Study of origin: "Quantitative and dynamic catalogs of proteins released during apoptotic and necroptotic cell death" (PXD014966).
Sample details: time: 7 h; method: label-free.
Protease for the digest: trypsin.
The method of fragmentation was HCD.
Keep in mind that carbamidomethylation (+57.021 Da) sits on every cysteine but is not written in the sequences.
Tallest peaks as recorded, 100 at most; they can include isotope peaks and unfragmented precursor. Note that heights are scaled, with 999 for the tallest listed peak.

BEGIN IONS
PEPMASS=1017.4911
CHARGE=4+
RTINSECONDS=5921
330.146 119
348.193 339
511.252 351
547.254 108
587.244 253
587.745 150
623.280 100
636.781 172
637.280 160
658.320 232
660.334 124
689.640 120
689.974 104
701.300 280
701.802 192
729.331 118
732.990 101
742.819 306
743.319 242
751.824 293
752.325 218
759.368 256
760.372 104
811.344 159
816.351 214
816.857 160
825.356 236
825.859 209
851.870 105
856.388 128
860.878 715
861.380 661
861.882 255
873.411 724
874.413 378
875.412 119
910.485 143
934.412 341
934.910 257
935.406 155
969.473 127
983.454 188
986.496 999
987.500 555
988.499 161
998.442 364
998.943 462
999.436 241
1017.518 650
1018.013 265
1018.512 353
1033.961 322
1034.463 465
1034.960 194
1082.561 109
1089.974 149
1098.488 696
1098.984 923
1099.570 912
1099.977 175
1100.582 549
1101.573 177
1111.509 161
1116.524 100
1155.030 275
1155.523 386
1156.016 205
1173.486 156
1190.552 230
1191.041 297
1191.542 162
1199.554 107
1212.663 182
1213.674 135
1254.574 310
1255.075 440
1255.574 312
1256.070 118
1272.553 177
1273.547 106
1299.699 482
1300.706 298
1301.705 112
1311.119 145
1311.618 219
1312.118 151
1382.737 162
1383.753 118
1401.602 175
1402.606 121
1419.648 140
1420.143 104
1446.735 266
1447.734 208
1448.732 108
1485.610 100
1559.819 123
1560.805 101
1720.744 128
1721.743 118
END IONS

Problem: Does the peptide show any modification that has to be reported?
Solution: Yes. To be listed: oxidation on M24.

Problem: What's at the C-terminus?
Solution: Lysine [K].

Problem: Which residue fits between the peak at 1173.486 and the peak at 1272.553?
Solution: The interval measures 99.067 and matches valine (V), residue mass 99.068.

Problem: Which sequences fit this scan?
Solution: PEEVHHGEEEVETFAFQAEIAQLM[+15.9949]SLIINTFYSNK [secure]

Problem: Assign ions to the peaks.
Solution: 348.19 -> y3 | 511.25 -> y4 | 587.24 -> b10^2+ | 587.75 -> b10^2+ M+1 | 623.28 -> b16^3+ | 636.78 -> b11^2+ | 637.28 -> b11^2+ M+1 | 658.32 -> y5 | 689.64 -> b18^3+ | 689.97 -> b18^3+ M+1 | 701.30 -> b12^2+ | 701.80 -> b12^2+ M+1 | 729.33 -> b6 | 742.82 -> b13-18^2+ | 743.32 -> b13-18^2+ M+1 | 751.82 -> b13^2+ | 752.33 -> b13^2+ M+1 | 759.37 -> y6 | 760.37 -> y6 M+1 | 816.35 -> b14-18^2+ | 816.86 -> b14-18^2+ M+1 | 825.36 -> b14^2+ | 825.86 -> b14^2+ M+1 | 851.87 -> b15-18^2+ | 856.39 -> y7-17 | 860.88 -> b15^2+ | 861.38 -> b15^2+ M+1 | 861.88 -> b15^2+ M+2 | 873.41 -> y7 | 874.41 -> y7 M+1 | 875.41 -> y7 M+2 | 934.41 -> b16^2+ | 934.91 -> b16^2+ M+1 | 935.41 -> b16^2+ M+2 | 969.47 -> y8-17 | 986.50 -> y8 | 987.50 -> y8 M+1 | 988.50 -> y8 M+2 | 998.44 -> b17^2+ | 998.94 -> b17^2+ M+1 | 999.44 -> b17^2+ M+2 | 1033.96 -> b18^2+ | 1034.46 -> b18^2+ M+1 | 1034.96 -> b18^2+ M+2 | 1082.56 -> y9-17 | 1089.97 -> b19-17^2+ | 1098.49 -> b19^2+ | 1098.98 -> b19^2+ M+1 | 1099.57 -> y9 | 1100.58 -> y9 M+1 | 1155.03 -> b20^2+ | 1155.52 -> b20^2+ M+1 | 1156.02 -> b20^2+ M+2 | 1173.49 -> b10 | 1190.55 -> b21^2+ | 1212.66 -> y10 | 1213.67 -> y10 M+1 | 1254.57 -> b22^2+ | 1255.08 -> b22^2+ M+1 | 1255.57 -> b22^2+ M+2 | 1256.07 -> b22^2+ M+3 | 1272.55 -> b11 | 1273.55 -> b11 M+1 | 1299.70 -> y11 | 1300.71 -> y11 M+1 | 1301.71 -> y11 M+2 | 1311.12 -> b23^2+ | 1311.62 -> b23^2+ M+1 | 1312.12 -> b23^2+ M+2 | 1382.74 -> y12-64 | 1401.60 -> b12 | 1402.61 -> b12 M+1 | 1419.65 -> b25-17^2+ | 1420.14 -> b25-17^2+ M+1 | 1446.74 -> y12 | 1447.73 -> y12 M+1 | 1448.73 -> y12 M+2 | 1559.82 -> y13 | 1720.74 -> b15 | 1721.74 -> b15 M+1

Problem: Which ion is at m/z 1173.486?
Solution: Peak m/z 1173.486 -> b10: the first 10 residues (PEEVHHGEEE), charge 1+.

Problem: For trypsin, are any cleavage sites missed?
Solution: The peptide contains none.